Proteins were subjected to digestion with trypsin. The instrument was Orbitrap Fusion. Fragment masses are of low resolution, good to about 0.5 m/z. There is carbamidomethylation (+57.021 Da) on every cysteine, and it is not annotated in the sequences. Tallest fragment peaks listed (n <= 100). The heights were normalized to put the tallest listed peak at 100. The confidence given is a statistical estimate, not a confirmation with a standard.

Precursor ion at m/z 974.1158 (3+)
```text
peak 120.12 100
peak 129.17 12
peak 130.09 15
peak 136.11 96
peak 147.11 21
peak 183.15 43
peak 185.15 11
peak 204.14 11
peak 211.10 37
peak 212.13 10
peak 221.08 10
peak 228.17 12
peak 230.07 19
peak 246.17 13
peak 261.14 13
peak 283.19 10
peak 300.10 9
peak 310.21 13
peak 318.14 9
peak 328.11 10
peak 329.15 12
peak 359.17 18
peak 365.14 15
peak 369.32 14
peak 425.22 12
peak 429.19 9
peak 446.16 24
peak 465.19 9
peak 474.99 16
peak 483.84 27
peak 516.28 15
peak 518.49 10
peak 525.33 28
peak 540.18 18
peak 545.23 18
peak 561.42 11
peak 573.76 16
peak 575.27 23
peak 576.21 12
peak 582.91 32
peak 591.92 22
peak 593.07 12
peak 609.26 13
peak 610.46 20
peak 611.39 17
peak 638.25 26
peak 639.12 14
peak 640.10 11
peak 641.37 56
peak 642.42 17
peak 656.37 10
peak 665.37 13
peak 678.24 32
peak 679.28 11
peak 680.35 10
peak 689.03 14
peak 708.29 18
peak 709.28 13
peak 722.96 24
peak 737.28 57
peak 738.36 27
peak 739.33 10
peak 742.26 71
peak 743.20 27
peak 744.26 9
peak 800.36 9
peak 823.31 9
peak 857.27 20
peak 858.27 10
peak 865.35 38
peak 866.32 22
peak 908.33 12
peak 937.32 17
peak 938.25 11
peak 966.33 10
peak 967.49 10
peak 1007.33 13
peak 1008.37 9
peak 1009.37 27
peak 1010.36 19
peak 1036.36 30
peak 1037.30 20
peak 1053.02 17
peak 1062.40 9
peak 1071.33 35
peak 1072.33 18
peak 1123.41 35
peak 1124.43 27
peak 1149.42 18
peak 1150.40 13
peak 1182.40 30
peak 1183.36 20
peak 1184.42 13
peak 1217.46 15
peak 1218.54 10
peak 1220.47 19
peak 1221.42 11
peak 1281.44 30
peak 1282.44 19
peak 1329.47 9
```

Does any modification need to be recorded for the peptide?
Yes. To be listed: oxidation on M22.

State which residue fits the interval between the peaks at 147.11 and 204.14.
Between the peaks lies a gap of 57.03, matching glycine (G), for which the residue mass is 57.02.

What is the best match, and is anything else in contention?
HGGLCLVQTTDFFYPIVDDPYM[Oxidation]MGK
Confidence in the match: probable, 90%
Runners-up: HGGLCLVQTTDFFYPIVDDPYMM[Oxidation]GK [outside chance, 10%]
Positional isomers that this scan does not fully resolve.

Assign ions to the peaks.
147.11 = y1, 204.14 = y2, 742.26 = y6, 857.27 = y7, 1071.33 = y9, 1184.42 = y10, 1281.44 = y11, 641.37 = y11(2+), 722.96 = y12(2+), 365.14 = b4, 183.15 = b4(2+), 638.25 = b6, 737.28 = b7, 369.32 = b7(2+), 865.35 = b8, 966.33 = b9, 483.84 = b9(2+), 1182.40 = b11, 591.92 = b11(2+), 1329.47 = b12, 665.37 = b12(2+), 1220.47 = b21(2+), 656.37 = b12-18(2+), 120.12 = immonium F, 136.11 = immonium Y, 639.12 = b6 13C, 738.36 = b7 13C, 743.20 = y6 13C, 858.27 = y7 13C, 866.32 = b8 13C, 1072.33 = y9 13C, 1183.36 = b11 13C, 1282.44 = y11 13C